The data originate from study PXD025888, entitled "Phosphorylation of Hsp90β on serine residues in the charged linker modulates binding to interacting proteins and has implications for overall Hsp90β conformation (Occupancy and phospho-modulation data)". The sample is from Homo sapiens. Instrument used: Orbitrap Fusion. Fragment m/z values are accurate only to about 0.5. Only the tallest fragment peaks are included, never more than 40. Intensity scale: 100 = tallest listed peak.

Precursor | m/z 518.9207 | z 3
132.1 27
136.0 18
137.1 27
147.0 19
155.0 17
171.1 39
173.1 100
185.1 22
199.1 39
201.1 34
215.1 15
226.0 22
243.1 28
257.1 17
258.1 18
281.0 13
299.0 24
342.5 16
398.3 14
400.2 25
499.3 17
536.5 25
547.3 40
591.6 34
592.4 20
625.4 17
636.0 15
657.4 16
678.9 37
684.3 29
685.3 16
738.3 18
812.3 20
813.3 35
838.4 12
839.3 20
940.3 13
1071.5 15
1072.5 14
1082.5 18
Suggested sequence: NQLQGAMQHFSQR(+10) (high)
Modified residues: a heavy SILAC label on R13
Chemical formula: C58[13C]6H101N19[15N]4O20S
Calculated monoisotopic mass: 1553.7397 Da
Backbone bonds with an ion: 7 of 12
Protein: NEDD4-like E3 ubiquitin-protein ligase WWP2 (WWP2, O00308)
Protein positions: 377-389
Stretches of unproven order: N1-Q2, L3-Q4, G5-M7, S11-Q12
Annotation: [(185.1, "y1"), (201.1, "y3^2"), (215.1, "a2"), (226.0, "b2-NH3"), (243.1, "b2"), (400.2, "y3"), (536.5, "y9^2"), (547.3, "y4"), (684.3, "y5"), (685.3, "y5 iso1"), (812.3, "y6"), (1071.5, "y9")]